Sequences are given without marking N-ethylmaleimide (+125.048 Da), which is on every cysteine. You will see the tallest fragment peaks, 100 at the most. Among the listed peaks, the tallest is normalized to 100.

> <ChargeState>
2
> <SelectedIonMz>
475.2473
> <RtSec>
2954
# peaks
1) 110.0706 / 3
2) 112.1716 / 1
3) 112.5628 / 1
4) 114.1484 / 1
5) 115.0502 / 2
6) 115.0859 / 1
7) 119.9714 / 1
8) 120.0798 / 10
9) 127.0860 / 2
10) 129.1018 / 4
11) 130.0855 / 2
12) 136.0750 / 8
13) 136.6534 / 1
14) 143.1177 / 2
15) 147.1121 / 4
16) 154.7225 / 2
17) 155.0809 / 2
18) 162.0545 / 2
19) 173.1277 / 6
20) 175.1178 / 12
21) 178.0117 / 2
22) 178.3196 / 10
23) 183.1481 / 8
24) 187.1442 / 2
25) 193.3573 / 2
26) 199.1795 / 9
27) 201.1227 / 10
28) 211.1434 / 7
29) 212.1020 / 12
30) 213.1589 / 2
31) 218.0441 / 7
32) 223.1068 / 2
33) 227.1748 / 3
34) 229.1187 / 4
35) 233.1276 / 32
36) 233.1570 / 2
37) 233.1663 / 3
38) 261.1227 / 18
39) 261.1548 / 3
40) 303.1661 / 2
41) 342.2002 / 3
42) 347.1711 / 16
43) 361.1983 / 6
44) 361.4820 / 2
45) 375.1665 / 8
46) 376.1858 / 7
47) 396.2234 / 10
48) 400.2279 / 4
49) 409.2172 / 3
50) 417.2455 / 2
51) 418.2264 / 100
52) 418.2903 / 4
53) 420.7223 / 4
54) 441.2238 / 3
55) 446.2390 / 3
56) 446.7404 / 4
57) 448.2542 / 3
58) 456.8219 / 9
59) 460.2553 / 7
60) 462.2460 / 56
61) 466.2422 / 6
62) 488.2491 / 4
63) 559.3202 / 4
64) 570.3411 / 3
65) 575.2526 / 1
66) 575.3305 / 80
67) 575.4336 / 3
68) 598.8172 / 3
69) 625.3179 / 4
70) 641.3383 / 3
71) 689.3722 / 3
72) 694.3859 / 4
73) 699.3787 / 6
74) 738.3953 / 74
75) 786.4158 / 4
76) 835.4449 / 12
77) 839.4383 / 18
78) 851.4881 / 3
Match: GGPYITWR
Probability correct: 99%
Alternatives: none
Modified residues: none
Molecular formula: C45H64N12O11
Mass error: -1.8 ppm
Matched intensity: 67%
Bonds covered: 7 of 7
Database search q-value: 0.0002
From protein: Peroxidase (FGENESH: predicted gene_3.362, A0A0K3CBX9)
Location: 187-194
Organism: Rhodotorula toruloides
Neutral mass: 948.480 Da
Order not shown by the fragments: none
Marked peaks: {"b_2": 115.05, "internal-GP-CO": 127.09, "immonium Y": 136.08, "internal-GP": 155.08, "y_1": 175.12, "b_3": 212.10, "internal-PY-CO": 233.13, "internal-PY": 261.12, "a_4": 347.17, "y_2": 361.20, "b_4": 375.17, "y_6-H2O(2+)": 409.22, "y_6(2+)": 418.23, "y_7(2+)": 446.74, "a_5": 460.26, "y_3": 462.25, "p-H2O(2+)": 466.24, "b_5": 488.25, "y_4": 575.33, "y_5": 738.40, "y_6": 835.44}

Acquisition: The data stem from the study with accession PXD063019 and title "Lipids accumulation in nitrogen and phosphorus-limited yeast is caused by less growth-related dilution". The study covers Yarrowia lipolytica and Rhodotorula toruloides. Conditions of this sample: strain: IFO0880; material: cells; method: label-free data-dependent acquisition, Orbitrap Fusion Lumos. The protease used was trypsin. Fragmentation method: HCD.